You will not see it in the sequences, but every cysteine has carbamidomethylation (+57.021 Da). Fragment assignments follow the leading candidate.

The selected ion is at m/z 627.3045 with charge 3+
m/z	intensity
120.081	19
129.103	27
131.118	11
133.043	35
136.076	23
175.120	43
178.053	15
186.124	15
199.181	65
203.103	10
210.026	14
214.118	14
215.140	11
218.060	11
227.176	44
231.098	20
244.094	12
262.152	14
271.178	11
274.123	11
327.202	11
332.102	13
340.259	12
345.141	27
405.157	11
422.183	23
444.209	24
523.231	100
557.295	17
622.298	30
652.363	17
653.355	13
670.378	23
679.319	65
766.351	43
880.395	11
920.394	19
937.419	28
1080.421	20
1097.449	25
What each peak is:
523.231	y4
679.319	y6
199.181	a2
227.176	b2
766.351	y7
175.120	y1
133.043	imm(C(cam))
622.298	y5
937.419	y9
345.141	TEN internal
1097.449	y10
444.209	TENV internal
670.378	b6
422.183	y3
1080.421	y10-NH3
231.098	TE internal
920.394	y9-NH3
652.363	b6-H2O
186.124	NV-CO internal
214.118	NV internal
262.152	y2
332.102	CGN internal
653.355	b6-NH3
244.094	EN internal
218.060	CG internal
880.395	y8
405.157	y3-NH3
327.202	NVI internal
274.123	IC internal
215.140	LT internal
203.103	TE-CO internal
First choice: ILTENVICGNSGVTCSR
Assignment confidence: high, 99%
Alternative assignments: -
Modifications: only the fixed ones
Precursor error: -0.6 ppm
Explained intensity: 84%
Cleavages seen: 12 of 16
From protein: Mucin-6 (MUC6, Q6W4X9)
Residues: 910-926
Species: Homo sapiens
Observed mass: 1878.892 Da

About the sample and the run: Sample species: Homo sapiens. The sample: material: ejaculated spermatozoa. Digestion protease: trypsin. Peptide fragmentation: HCD.